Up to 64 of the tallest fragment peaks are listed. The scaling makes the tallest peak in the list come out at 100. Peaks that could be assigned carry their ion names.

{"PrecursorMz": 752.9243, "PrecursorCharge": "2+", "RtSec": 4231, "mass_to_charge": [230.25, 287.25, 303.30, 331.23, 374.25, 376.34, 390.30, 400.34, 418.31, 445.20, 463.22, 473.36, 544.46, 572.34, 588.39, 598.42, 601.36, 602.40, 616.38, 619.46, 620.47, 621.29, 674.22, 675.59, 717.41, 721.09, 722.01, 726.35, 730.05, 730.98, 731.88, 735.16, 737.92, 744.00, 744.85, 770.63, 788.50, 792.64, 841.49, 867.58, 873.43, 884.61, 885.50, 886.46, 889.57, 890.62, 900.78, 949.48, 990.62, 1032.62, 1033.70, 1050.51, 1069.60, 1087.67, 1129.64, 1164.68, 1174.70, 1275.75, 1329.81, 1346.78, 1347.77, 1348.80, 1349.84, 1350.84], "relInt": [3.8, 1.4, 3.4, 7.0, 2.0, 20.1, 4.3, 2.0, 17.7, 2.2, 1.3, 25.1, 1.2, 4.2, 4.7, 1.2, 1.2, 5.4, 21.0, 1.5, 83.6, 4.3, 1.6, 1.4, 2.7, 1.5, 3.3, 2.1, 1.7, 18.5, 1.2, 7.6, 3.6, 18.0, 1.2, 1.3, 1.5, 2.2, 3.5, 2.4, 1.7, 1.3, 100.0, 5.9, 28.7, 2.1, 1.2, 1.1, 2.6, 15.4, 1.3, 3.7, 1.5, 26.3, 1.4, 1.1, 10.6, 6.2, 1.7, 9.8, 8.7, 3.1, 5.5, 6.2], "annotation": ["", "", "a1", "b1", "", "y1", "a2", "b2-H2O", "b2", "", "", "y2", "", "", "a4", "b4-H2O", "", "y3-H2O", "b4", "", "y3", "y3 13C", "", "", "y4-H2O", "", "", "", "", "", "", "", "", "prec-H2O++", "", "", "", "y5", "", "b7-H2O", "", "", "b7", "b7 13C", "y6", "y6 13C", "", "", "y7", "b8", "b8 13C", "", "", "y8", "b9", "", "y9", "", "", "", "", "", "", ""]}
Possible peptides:
1. [TMT6plex]-TSPTPGDFPK[TMT6plex] (99%)
Elemental formula: C63[13C]8H111N13[15N]2O20; Theoretical neutral mass: 1503.8339 Da; Backbone bonds with an ion: 8 of 9; Source protein: TBC1 domain family member 2B (TBC1D2B, Q9UPU7); Protein positions: 154-163; Organism: Homo sapiens; Order not shown by the fragments: G6-D7

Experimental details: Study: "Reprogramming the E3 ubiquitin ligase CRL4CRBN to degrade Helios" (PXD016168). Source species: Homo sapiens. Proteins were subjected to digestion with trypsin. Setup: Orbitrap Fusion Lumos, CID. MS2 resolution: low (0.5 m/z tolerance).